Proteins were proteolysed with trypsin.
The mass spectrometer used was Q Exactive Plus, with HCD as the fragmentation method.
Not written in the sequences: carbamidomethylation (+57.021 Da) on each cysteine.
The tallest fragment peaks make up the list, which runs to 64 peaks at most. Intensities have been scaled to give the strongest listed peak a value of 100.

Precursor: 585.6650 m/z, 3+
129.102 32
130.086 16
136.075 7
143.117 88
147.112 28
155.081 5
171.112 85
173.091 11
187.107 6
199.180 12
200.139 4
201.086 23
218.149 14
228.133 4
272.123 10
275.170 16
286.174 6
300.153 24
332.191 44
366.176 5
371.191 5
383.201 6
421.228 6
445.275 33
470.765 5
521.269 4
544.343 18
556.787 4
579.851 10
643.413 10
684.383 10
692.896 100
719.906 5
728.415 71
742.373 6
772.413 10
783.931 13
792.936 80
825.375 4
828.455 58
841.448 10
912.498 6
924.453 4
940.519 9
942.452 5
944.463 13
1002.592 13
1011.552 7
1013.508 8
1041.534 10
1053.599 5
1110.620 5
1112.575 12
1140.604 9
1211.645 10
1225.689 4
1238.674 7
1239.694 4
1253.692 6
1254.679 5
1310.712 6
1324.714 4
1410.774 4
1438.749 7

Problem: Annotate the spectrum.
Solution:
y13²⁺: 692.896
a2: 143.117
b2: 171.112
y15²⁺: 792.936
y14²⁺: 728.415
y16²⁺: 828.455
y4: 332.191
y5: 445.275
y1-H2O: 129.102
y1: 147.112
b3: 300.153
int AE: 201.086
y6: 544.343
y3: 275.170
y1-NH3: 130.086
y2: 218.149
y15-H2O²⁺: 783.931
y10: 1002.592
b10: 1112.575
int AE-CO: 173.091
b11: 1211.645
y7: 643.413
int AEA: 272.123
y11²⁺: 579.851
y13-NH3²⁺: 684.383
b9: 1013.508
Imm-Y: 136.075
b12: 1310.712
int PER: 383.201
y14-NH3²⁺: 719.906
b4: 371.191
b10²⁺: 556.787
int LGG: 228.133
y2-H2O: 200.139

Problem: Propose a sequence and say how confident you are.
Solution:
1. VAEAPERPYVVVLGGAK	0.99

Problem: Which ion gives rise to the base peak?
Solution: The m/z 692.896 peak is y13²⁺, meaning the last 13 residues (PERPYVVVLGGAK), charge 2+.